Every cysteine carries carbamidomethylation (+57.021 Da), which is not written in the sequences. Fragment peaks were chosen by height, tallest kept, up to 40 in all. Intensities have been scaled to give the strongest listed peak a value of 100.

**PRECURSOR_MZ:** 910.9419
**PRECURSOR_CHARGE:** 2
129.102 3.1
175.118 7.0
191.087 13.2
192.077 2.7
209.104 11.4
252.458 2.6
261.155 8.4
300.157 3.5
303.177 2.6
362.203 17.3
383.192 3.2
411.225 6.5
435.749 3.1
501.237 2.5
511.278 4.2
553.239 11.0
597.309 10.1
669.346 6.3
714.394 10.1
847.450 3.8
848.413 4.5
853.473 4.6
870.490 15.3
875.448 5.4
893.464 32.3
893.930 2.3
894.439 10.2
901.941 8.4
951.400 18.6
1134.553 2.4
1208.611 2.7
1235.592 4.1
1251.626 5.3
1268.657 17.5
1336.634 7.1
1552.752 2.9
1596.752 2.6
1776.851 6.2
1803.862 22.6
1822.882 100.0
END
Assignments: y1 +R at 175.12, y8 at 714.39, y9 +R at 870.49, y9²⁺ at 435.75, y12 +PWD at 1268.66, b2 +AH at 209.10, b6 at 553.24, b9 +PWD at 951.40, y9-NH3 at 853.47, y12-NH3 at 1251.63, p-H2O²⁺ at 901.94
Rank 1: AHSAGEPWDRPTGAGVGR (confidence 90%)
Calculated monoisotopic mass: 1819.8714 Da | Precursor error: -1.2 ppm | Cleavages seen: 5 of 17 | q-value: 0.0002 | From protein: Phosphoglucosamine mutase (glmM, A0ABY3Z3M7) | Observed mass: 1819.869 Da | Residues whose order the peaks leave open: A1-H2, S3-E6, P7-D9, P11-G17

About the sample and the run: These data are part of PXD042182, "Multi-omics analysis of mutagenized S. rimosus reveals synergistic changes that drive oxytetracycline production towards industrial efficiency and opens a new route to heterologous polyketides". The sample originates from Streptomyces rimosus subsp. rimosus. Protease: trypsin. The data come from Q Exactive HF. These are deconvoluted peaks, so an ion of higher charge, the precursor included, can appear at its 1+ m/z.